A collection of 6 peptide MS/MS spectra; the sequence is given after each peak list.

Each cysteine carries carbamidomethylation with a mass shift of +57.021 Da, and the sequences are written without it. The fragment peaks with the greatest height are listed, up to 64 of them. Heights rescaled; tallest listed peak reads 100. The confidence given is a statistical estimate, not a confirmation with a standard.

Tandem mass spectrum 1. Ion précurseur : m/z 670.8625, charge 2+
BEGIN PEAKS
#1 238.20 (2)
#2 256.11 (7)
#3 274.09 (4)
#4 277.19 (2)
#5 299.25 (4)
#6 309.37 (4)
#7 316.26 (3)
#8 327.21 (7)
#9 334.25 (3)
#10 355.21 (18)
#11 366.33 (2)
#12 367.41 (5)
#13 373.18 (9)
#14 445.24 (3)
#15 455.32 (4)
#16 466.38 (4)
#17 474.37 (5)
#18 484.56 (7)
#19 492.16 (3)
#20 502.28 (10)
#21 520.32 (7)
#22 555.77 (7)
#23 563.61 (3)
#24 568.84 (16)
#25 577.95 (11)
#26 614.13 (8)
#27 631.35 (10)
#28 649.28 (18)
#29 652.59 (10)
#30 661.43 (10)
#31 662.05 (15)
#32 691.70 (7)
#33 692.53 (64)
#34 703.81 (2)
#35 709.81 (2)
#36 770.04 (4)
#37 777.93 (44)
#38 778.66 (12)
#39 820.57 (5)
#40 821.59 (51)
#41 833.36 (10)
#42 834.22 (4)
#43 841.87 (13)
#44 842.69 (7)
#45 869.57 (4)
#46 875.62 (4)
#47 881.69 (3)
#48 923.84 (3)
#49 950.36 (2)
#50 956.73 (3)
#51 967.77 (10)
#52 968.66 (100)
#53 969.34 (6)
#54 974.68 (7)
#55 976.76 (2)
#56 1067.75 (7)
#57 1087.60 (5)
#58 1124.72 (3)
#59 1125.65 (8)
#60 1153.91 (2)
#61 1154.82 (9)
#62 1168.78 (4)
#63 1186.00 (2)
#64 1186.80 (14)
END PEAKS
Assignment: GESVFEPEVLVK[+8.0142] 99%
Ion assignments: b3-H2O at 256.11; b3 at 274.09; b4-H2O at 355.21; y3 at 367.41; b4 at 373.18; y4 at 466.38; b5-H2O at 502.28; b5 at 520.32; y10++ at 577.95; b6-H2O at 631.35; b6 at 649.28; prec-H2O++ at 662.05; y6 at 692.53; y7 at 821.59; b8 at 875.62; y8 at 968.66; b9 at 974.68; y9 at 1067.75; b10 at 1087.60; y10 at 1154.82; b11-H2O at 1168.78; b11 at 1186.80

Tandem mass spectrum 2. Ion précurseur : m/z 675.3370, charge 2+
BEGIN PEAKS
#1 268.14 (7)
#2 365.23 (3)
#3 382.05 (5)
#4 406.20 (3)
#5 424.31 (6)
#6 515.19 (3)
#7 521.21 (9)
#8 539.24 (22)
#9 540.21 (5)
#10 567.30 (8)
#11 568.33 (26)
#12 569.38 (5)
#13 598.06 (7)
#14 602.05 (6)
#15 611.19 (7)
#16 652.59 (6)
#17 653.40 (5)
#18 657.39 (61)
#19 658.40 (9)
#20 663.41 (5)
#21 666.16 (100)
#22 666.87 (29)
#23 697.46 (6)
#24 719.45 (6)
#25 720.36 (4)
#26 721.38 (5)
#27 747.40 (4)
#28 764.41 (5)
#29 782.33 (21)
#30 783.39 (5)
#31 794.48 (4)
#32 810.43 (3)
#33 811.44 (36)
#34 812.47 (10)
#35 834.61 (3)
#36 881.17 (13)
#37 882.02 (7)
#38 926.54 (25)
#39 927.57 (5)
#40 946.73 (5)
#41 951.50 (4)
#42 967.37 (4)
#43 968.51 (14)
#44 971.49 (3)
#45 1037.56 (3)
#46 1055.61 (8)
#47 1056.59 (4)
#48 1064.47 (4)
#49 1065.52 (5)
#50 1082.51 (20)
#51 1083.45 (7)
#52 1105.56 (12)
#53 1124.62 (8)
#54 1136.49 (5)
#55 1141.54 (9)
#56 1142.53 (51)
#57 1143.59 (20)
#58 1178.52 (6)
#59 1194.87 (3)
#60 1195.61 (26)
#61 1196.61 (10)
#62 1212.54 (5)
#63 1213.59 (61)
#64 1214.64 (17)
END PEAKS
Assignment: K[+8.0142]ASEDNEWNLK[+8.0142] 99%
Ion assignments: y2 at 268.14; y3-NH3 at 365.23; b4 at 424.31; b5-H2O at 521.21; b5 at 539.24; b5 isotope at 540.21; y4 at 568.33; y4 isotope at 569.38; prec-H2O++ at 666.16; y5 at 697.46; b7-H2O at 764.41; b7 at 782.33; b7 isotope at 783.39; y6-NH3 at 794.48; y6 at 811.44; y6 isotope at 812.47; y7 at 926.54; y7 isotope at 927.57; b8-NH3 at 951.50; b8 at 968.51; y8-H2O at 1037.56; y8 at 1055.61; y8 isotope at 1056.59; b9-H2O at 1064.47; b9-NH3 at 1065.52; b9 at 1082.51; b9 isotope at 1083.45; y9-H2O at 1124.62; y9 at 1142.53; y9 isotope at 1143.59; b10-NH3 at 1178.52; b10 at 1195.61; y10 at 1213.59; y10 isotope at 1214.64

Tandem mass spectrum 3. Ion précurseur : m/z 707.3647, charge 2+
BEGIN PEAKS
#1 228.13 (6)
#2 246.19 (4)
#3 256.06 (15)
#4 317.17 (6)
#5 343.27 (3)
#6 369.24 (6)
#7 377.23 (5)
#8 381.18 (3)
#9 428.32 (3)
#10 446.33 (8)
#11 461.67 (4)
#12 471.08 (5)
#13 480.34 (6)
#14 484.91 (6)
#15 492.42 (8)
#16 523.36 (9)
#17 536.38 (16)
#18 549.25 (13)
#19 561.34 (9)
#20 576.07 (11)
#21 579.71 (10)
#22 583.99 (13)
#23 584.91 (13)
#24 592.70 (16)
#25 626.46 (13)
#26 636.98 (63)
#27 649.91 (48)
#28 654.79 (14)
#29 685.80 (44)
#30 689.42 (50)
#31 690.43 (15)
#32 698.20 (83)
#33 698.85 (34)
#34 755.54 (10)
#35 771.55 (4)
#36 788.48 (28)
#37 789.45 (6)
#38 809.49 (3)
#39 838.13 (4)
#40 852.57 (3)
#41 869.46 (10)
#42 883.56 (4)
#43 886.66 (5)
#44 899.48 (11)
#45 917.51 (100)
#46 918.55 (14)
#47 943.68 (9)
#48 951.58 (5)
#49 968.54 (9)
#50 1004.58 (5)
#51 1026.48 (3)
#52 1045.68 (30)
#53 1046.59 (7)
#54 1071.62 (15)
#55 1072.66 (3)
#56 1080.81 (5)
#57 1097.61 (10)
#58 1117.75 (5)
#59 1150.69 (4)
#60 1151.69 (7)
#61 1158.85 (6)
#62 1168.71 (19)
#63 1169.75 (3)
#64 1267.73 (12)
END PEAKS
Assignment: [+26.0157]-DNLKEENVEAVK 85%
Ion assignments: y2 at 246.19; b2 at 256.06; y3 at 317.17; b3 at 369.24; y4-H2O at 428.32; y4 at 446.33; b4-NH3 at 480.34; y9++ at 523.36; b5 at 626.46; y11++ at 636.98; prec-H2O++ at 698.20; b6 at 755.54; y7-NH3 at 771.55; y7 at 788.48; y7 isotope at 789.45; b7-NH3 at 852.57; b7 at 869.46; y8-H2O at 899.48; y8 at 917.51; y8 isotope at 918.55; b8-NH3 at 951.58; b8 at 968.54; y9 at 1045.68; y9 isotope at 1046.59; b9 at 1097.61; b10-H2O at 1150.69; b10-NH3 at 1151.69; y10 at 1158.85; b10 at 1168.71; b10 isotope at 1169.75; b11 at 1267.73

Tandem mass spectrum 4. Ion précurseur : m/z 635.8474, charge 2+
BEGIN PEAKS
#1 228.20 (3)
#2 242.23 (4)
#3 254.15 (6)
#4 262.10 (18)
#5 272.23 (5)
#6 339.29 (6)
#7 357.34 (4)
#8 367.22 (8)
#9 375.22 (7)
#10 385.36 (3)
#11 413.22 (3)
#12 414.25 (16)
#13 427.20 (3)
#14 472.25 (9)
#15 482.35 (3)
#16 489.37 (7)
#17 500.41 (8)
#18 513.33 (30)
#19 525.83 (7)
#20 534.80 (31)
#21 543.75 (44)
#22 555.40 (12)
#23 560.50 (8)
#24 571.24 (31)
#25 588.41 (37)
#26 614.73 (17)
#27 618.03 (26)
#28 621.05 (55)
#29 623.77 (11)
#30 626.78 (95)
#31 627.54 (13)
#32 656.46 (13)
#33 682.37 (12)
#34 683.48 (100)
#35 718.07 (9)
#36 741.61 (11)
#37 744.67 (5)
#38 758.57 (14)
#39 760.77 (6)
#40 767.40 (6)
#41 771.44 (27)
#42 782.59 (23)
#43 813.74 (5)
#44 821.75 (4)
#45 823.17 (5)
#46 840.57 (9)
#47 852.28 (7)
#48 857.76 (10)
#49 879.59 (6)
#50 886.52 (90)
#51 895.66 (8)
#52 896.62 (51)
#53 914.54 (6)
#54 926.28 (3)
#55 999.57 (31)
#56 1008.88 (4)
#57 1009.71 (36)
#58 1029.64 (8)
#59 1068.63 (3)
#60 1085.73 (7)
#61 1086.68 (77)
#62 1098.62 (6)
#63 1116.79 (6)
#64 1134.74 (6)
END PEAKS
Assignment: FNINVGIVGDSK[+8.0142] 99%
Ion assignments: y2 at 242.23; b2 at 262.10; y3-H2O at 339.29; b3 at 375.22; y4 at 414.25; b4-NH3 at 472.25; b4 at 489.37; y5 at 513.33; a5 at 560.50; b5 at 588.41; prec-H2O++ at 626.78; y7 at 683.48; b7 at 758.57; y8 at 782.59; b8-NH3 at 840.57; b8 at 857.76; y9-NH3 at 879.59; y9 at 896.62; b9 at 914.54; y10 at 1009.71; b10 at 1029.64; b11-H2O at 1098.62; b11 at 1116.79

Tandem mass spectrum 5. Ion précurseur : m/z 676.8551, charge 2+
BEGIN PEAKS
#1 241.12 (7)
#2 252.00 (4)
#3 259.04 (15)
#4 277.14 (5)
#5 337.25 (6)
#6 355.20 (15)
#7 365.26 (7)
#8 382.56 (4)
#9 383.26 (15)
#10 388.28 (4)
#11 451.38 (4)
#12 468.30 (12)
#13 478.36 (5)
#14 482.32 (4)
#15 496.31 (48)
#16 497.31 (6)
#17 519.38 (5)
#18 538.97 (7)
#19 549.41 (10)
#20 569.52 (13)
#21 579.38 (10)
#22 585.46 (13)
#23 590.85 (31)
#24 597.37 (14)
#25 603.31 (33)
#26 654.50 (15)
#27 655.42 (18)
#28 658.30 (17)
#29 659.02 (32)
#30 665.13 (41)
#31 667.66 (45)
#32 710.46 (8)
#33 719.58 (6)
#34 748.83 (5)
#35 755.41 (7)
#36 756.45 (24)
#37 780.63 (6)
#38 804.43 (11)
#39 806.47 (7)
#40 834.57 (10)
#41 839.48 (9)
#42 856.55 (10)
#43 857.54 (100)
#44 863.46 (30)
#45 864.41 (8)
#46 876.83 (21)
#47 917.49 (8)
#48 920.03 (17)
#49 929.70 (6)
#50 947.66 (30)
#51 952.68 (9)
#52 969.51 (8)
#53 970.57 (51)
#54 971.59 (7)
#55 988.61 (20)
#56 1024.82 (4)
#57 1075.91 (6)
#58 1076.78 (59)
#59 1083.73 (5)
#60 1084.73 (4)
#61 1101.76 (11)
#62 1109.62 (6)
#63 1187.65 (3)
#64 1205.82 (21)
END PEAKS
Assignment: DGPILTTK[+8.0142]IEEE 99%
Ion assignments: y2 at 277.14; a4 at 355.20; b4-H2O at 365.26; b4 at 383.26; y3-H2O at 388.28; a5 at 468.30; b5-H2O at 478.36; b5 at 496.31; b5 isotope at 497.31; y4 at 519.38; b6-H2O at 579.38; y10++ at 590.85; b6 at 597.37; b11++ at 603.31; y5 at 655.42; prec-H2O++ at 667.66; y6 at 756.45; a8 at 806.47; b8 at 834.57; y7-H2O at 839.48; y7 at 857.54; b9-H2O at 929.70; b9 at 947.66; y8 at 970.57; y8 isotope at 971.59; b10 at 1076.78; y9 at 1083.73; y9 isotope at 1084.73; b11-H2O at 1187.65; b11 at 1205.82

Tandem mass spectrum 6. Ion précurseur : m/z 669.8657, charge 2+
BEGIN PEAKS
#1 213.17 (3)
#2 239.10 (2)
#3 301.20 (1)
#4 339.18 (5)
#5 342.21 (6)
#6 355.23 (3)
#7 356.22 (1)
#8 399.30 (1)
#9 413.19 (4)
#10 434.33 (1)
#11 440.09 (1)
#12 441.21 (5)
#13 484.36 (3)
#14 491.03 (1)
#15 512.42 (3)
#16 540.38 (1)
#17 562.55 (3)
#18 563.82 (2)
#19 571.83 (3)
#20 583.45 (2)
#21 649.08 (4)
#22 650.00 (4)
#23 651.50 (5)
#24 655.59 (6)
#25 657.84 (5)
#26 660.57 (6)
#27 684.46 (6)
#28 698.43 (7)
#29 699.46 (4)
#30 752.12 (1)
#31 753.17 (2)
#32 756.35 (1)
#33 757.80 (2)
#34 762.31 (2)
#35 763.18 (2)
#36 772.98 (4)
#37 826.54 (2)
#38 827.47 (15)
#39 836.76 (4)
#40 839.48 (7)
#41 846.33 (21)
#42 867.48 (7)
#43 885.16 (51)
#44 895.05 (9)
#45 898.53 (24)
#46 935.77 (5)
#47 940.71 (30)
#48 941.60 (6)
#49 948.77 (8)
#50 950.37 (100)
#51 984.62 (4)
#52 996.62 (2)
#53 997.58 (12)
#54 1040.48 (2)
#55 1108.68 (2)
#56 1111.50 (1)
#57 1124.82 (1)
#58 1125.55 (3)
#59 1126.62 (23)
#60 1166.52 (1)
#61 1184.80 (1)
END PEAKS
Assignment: VIEVAEDVESLK[+8.0142] 99%
Ion assignments: b2 at 213.17; b3 at 342.21; y3 at 355.23; b5 at 512.42; y10++ at 563.82; y5 at 583.45; y6 at 698.43; y6 isotope at 699.46; y7 at 827.47; y8 at 898.53; b9 at 984.62; y9 at 997.58; y10 at 1126.62

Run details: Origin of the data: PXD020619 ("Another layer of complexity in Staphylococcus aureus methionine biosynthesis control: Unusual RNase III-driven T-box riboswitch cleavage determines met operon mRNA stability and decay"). The sample is from Staphylococcus aureus subsp. aureus str. Newman. enzyme=trypsin. The fragment scans are low resolution (about ±0.5 m/z).